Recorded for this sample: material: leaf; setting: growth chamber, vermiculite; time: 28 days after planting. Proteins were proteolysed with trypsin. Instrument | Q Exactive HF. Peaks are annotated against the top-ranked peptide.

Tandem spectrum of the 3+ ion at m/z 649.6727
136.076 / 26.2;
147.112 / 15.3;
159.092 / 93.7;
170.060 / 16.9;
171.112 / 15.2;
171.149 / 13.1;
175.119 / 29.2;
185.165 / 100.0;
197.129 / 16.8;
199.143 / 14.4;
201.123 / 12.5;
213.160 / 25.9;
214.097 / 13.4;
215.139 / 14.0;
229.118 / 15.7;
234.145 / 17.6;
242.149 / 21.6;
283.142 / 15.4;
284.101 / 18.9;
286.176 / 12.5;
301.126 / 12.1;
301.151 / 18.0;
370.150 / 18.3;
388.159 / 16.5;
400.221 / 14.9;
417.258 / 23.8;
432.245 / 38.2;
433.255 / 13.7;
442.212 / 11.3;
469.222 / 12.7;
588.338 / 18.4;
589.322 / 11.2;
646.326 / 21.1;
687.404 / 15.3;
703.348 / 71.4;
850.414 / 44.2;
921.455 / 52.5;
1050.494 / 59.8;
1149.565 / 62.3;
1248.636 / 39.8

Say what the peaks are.
| m/z | ion |
|---|---|
| 175.119 | y1 |
| 417.258 | y3 |
| 646.326 | y6 |
| 703.348 | y7 |
| 850.414 | y8 |
| 921.455 | y9 |
| 1050.494 | y10 |
| 1149.565 | y11 |
| 1248.636 | y12 |
| 213.160 | b2 |
| 185.165 | a2 |
| 171.149 | int. VV-28 |
| 199.143 | int. VV |
| 201.123 | int. VE-28 |
| 229.118 | int. VE |
| 283.142 | int. NSV-18 |
| 286.176 | int. SVV |
| 301.151 | int. NSV |
| 370.150 | int. WNS-18 |
| 388.159 | int. WNS |
| 400.221 | int. NSVV |
| 159.092 | Imm-W |

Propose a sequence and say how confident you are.
VIWNSVVVEAFGGGDNKR, almost certain, 99%

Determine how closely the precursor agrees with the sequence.
m/z calculated: 649.6743. Resulting error: -2.4 ppm.